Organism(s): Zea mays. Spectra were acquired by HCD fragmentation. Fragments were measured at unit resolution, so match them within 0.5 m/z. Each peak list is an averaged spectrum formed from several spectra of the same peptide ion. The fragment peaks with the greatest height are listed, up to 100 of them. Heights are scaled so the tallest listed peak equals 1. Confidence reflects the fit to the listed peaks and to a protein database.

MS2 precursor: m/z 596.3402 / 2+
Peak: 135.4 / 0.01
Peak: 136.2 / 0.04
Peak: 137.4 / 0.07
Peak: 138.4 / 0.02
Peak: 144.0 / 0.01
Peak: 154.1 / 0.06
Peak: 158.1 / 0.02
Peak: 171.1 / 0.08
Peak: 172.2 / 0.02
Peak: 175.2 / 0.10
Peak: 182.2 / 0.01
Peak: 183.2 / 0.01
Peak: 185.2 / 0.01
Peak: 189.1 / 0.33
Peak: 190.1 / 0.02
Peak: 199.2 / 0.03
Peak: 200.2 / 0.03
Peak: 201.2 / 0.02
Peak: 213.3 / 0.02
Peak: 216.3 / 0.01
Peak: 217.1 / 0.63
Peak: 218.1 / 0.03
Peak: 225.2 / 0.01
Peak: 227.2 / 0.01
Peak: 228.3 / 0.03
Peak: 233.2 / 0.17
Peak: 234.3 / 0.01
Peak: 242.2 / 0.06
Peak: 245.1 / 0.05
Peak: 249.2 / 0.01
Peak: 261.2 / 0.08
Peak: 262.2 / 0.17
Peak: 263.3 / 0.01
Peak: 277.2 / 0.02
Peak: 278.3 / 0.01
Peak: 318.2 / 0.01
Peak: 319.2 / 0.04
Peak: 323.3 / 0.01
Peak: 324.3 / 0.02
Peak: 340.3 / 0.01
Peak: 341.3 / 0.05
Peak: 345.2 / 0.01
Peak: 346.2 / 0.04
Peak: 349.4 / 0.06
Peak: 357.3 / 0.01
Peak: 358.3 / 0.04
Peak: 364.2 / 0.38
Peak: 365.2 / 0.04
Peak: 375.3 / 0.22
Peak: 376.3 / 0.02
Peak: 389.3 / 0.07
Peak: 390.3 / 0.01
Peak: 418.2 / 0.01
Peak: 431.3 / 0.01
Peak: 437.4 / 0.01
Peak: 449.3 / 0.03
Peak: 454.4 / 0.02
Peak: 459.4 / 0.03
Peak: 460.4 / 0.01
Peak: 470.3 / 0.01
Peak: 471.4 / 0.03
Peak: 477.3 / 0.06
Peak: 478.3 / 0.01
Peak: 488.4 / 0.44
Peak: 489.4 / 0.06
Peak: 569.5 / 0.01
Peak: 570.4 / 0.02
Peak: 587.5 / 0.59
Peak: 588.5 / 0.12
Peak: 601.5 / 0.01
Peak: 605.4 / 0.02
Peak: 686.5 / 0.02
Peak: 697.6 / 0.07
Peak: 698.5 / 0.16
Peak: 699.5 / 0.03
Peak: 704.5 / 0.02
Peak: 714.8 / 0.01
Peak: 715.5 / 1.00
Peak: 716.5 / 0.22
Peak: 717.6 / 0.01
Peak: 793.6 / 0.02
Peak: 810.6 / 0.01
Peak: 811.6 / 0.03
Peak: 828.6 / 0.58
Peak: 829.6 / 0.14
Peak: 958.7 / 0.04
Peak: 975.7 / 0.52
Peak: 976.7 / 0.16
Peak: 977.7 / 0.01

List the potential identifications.
SEFLQVLLSR
Confidence in the match: 99%

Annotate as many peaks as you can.
y1-NH3: 158.1
y1: 175.2
a2: 189.1
b2-H2O: 199.2
b2: 217.1
y2-NH3: 245.1
y2: 262.2
b3-H2O: 346.2
b3: 364.2
b3 M+1: 365.2
y3: 375.3
y3 M+1: 376.3
a4: 449.3
b4-H2O: 459.4
b4-H2O M+1: 460.4
y4-NH3: 471.4
b4: 477.3
b4 M+1: 478.3
y4: 488.4
y4 M+1: 489.4
y6-H2O: 697.6
y6-NH3: 698.5
y6-NH3 M+1: 699.5
y6: 715.5
y6 M+1: 716.5
y7-NH3: 811.6
y7: 828.6
y7 M+1: 829.6
y8-NH3: 958.7
y8: 975.7
y8 M+1: 976.7

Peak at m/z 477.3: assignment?
The ion observed at m/z 477.3 is b4. It represents the first 4 residues (SEFL), charge 1+.

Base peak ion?
m/z 715.5 represents y6, namely the last 6 residues (QVLLSR), charge 1+.